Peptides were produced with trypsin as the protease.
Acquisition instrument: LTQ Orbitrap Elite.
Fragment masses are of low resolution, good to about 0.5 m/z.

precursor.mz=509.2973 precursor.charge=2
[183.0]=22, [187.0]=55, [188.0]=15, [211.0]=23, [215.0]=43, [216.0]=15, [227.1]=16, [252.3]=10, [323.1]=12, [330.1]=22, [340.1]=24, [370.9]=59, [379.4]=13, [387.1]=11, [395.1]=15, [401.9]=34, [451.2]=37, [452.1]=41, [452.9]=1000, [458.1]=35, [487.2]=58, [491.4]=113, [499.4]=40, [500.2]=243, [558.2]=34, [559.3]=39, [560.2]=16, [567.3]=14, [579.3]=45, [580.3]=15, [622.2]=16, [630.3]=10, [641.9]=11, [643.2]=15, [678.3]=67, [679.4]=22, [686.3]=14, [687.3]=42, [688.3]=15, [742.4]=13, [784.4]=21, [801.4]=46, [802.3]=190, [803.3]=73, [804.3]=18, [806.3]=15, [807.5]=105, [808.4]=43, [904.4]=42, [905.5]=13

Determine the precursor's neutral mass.
1016.580 Da, calculated as (m/z − 1.00728) × 2.

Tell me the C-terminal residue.
K, lysine.

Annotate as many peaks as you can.
451.2 is y4 | 579.3 is y5 +Q | 807.5 is y7 +EV | 904.4 is y8 +P | 452.9 is y8(2+) | 211.0 is b2 +LP | 340.1 is b3 +E | 567.3 is b5 +VQ | 183.0 is a2 | 500.2 is parent-H2O(2+) | 580.3 is y5+i | 808.4 is y7+i | 905.5 is y8+i

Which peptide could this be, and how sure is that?
LPEVQQATK(+4) - 99%

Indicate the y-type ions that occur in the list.
y4, y5, y7 and y8.

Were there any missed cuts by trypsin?
Count: 0.

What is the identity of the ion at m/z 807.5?
m/z 807.5, ion y7, the last 7 residues (EVQQATK), charge 1+.